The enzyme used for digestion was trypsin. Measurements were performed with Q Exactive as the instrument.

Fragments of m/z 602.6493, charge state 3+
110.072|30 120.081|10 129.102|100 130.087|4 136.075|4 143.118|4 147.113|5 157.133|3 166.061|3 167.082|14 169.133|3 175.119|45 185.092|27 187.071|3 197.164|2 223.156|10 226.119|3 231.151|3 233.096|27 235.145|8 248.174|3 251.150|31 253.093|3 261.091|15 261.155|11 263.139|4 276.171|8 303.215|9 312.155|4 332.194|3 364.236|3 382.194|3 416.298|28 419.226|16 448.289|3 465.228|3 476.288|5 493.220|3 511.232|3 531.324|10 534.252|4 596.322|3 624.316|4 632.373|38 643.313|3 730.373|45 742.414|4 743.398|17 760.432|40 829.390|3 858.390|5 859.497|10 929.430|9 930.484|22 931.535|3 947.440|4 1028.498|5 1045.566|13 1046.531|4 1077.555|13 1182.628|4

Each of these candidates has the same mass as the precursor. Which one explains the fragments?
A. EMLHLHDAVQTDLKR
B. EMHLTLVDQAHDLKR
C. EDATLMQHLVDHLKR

A: EMLHLHDAVQTDLKR. b and y ions matched: 13 for A, 6 for B and 3 for C.

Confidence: 99%
Identified fragments: 175.119 -> y1, 760.432 -> y6, 632.373 -> y5, 251.150 -> internal LH, 110.072 -> Imm-H, 416.298 -> y3, 233.096 -> a2, 743.398 -> y6-NH3, 261.091 -> b2, 1045.566 -> y9, 223.156 -> internal LH-CO, 859.497 -> y7, 531.324 -> y4, 303.215 -> y2, 929.430 -> b8-H2O, 858.390 -> b7-H2O, 1028.498 -> b9-H2O, 1182.628 -> y10, 624.316 -> b5, 947.440 -> b8, 742.414 -> y6-H2O, 493.220 -> b4-H2O, 253.093 -> internal HD, 364.236 -> internal LHL, 596.322 -> a5, 382.194 -> internal MLH, 511.232 -> b4, 187.071 -> internal DA